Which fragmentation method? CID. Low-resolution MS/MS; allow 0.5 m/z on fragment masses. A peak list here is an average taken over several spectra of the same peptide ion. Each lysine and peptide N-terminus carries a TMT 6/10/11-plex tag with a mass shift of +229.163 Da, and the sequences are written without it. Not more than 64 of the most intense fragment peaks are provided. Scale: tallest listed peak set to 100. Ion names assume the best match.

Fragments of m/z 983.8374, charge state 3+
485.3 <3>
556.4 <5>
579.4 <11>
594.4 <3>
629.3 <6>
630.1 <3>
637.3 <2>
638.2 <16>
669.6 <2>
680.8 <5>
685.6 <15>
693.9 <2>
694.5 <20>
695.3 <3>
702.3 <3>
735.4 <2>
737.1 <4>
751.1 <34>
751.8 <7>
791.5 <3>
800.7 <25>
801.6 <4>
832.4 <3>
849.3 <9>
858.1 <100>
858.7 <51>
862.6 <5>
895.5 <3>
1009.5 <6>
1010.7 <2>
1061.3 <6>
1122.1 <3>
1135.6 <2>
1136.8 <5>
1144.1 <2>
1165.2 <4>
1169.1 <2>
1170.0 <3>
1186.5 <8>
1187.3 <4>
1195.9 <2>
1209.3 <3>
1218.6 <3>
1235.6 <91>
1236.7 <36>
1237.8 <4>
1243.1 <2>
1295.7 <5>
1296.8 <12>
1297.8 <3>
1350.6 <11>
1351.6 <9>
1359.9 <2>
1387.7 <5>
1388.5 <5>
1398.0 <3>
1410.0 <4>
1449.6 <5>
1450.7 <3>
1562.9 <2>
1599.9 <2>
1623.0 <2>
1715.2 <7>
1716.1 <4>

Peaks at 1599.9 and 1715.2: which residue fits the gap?
Gap 115.3: aspartate (D), residue mass 115.0.

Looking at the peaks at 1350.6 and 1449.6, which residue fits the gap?
gap=99.0; residue=valine (V); residue mass=99.1

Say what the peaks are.
862.6 y7, 1009.5 y8, 1235.6 y10, 1350.6 y11, 1449.6 y12, 1562.9 y13, 579.4 b3, 735.4 b4, 594.4 b9(2+), 638.2 b10(2+), 1387.7 b11, 694.5 b11(2+), 751.1 b12(2+), 1599.9 b13, 800.7 b13(2+), 1715.2 b14, 858.1 b14(2+), 1144.1 b19(2+), 1388.5 b23(2+), 1218.6 y10-NH3, 685.6 b11-H2O(2+), 849.3 b14-H2O(2+) or b5, 1010.7 y8 M+1, 1236.7 y10 M+1, 1351.6 y11 M+1, 1450.7 y12 M+1, 1716.1 b14 M+1

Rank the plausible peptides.
AYDRNPGLASLLVDPEFAQEIMDR, firm